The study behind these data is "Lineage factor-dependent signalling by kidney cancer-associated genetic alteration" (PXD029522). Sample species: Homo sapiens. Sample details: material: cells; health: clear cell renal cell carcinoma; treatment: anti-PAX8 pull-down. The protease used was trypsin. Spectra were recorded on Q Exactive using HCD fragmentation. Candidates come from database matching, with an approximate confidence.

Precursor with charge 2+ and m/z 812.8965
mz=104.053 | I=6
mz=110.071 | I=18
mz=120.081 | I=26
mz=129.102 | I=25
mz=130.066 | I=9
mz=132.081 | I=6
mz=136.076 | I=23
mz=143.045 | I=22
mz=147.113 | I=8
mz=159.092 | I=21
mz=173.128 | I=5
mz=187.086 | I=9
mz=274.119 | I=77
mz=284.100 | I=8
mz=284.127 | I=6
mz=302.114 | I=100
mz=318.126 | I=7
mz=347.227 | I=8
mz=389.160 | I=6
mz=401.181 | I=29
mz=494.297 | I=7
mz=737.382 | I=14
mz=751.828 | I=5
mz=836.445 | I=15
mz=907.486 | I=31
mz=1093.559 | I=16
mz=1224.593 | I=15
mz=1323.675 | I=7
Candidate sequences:
1. DWVMWAVNEFSLK: 99%
Molecular formula: C77H109N17O20S
Monoisotopic mass: 1623.7755 Da
Mass error: +1.8 ppm
Share of listed intensity explained: 80%
Backbone bonds with an ion: 9 of 12
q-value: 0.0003
Residues the ladder does not order: D1-W2, N8-E9, S11-L12
Annotated peaks:
mz=104.053 | I=6 | ion=imm M
mz=110.071 | I=18 | ion=?
mz=120.081 | I=26 | ion=imm F
mz=129.102 | I=25 | ion=y(1)-H2O+
mz=130.066 | I=9 | ion=?
mz=132.081 | I=6 | ion=?
mz=136.076 | I=23 | ion=?
mz=143.045 | I=22 | ion=?
mz=147.113 | I=8 | ion=y(1)+
mz=159.092 | I=21 | ion=imm W
mz=173.128 | I=5 | ion=?
mz=187.086 | I=9 | ion=?
mz=274.119 | I=77 | ion=a(2)+
mz=284.100 | I=8 | ion=b(2)-H2O+
mz=284.127 | I=6 | ion=?
mz=302.114 | I=100 | ion=b(2)+
mz=318.126 | I=7 | ion=internal MW
mz=347.227 | I=8 | ion=y(3)+
mz=389.160 | I=6 | ion=internal MWA
mz=401.181 | I=29 | ion=b(3)+
mz=494.297 | I=7 | ion=y(4)+
mz=737.382 | I=14 | ion=y(6)+
mz=751.828 | I=5 | ion=?
mz=836.445 | I=15 | ion=y(7)+
mz=907.486 | I=31 | ion=y(8)+
mz=1093.559 | I=16 | ion=y(9)+
mz=1224.593 | I=15 | ion=y(10)+
mz=1323.675 | I=7 | ion=y(11)+